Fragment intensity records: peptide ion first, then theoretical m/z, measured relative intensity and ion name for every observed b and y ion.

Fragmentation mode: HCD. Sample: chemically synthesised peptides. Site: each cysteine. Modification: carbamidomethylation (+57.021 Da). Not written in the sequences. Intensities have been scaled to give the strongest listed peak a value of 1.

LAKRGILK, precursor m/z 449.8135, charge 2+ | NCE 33
147.113, 1.000 y1
185.128, 0.150 b2
260.197, 0.260 y2
357.753, 0.090 y6^2+
376.761, 0.090 b7^2+
393.271, 0.190 y7^2+
526.346, 0.080 b5
586.404, 0.100 y5
639.430, 0.590 b6
714.498, 0.280 y6
752.514, 0.770 b7
785.536, 0.320 y7

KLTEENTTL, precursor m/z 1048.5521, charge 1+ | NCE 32
242.186, 0.220 b2
343.234, 0.460 b3
472.277, 0.370 b4
601.319, 1.000 b5
715.362, 0.740 b6
816.410, 0.810 b7
917.457, 0.690 b8

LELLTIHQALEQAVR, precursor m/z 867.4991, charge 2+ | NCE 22
175.119, 0.230 y1
243.134, 0.060 b2
345.224, 0.080 y3
356.218, 0.220 b3
469.302, 0.130 b4
473.283, 0.160 y4
570.350, 0.180 b5
602.326, 0.060 y5
633.352, 0.240 y11^2+
683.434, 0.140 b6
689.894, 0.310 y12^2+
715.410, 0.070 y6
746.436, 0.810 y13^2+
786.447, 0.320 y7
810.957, 0.060 y14^2+
820.493, 0.270 b7
914.505, 0.480 y8
948.551, 0.150 b8
1019.588, 0.060 b9
1051.564, 1.000 y9
1132.672, 0.120 b10
1164.648, 0.250 y10
1261.715, 0.150 b11
1265.696, 0.340 y11
1460.811, 0.060 b13
1559.879, 0.180 b14